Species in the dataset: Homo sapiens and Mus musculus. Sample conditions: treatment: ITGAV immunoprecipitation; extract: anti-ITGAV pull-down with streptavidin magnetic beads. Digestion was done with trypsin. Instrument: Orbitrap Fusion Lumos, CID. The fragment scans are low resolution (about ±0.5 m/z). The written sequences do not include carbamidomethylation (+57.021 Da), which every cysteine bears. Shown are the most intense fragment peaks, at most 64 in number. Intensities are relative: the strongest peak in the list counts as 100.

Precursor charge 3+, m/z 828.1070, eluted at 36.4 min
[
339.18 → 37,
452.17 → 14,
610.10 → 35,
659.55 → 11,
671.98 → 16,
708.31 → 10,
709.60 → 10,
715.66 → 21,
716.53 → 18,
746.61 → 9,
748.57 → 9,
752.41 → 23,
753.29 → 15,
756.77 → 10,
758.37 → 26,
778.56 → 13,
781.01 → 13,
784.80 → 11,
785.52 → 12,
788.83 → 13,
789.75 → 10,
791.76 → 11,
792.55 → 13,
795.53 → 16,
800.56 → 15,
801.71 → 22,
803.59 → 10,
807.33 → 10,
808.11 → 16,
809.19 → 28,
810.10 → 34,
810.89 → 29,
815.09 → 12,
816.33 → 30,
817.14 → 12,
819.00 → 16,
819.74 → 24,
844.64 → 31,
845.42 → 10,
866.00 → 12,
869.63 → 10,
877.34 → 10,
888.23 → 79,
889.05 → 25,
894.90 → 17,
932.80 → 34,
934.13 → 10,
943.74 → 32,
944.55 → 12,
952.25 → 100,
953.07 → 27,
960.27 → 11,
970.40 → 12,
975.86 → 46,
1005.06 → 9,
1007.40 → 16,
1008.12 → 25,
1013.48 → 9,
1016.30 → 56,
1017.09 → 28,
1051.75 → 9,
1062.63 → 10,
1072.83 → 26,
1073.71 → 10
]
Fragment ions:
b3 339.18
b4 452.17
y11++ 610.10
y12++ or b19+++ 659.55
b6 708.31
b7 795.53
y15++ 816.33
y16++ 844.64
y17++ 888.23
y18++ 952.25
y19++ 1016.30
y10 1062.63
y20++ 1072.83
Putative peptide: [Gln->pyro-Glu]-QVQLQQSGAELVRPGSSVKISCK [90%]
PTMs: cyclisation to pyroglutamate on the N-terminus; Mass error: -0.7 ppm; Matched intensity: 35%; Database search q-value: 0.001; Measured neutral mass: 2481.299 Da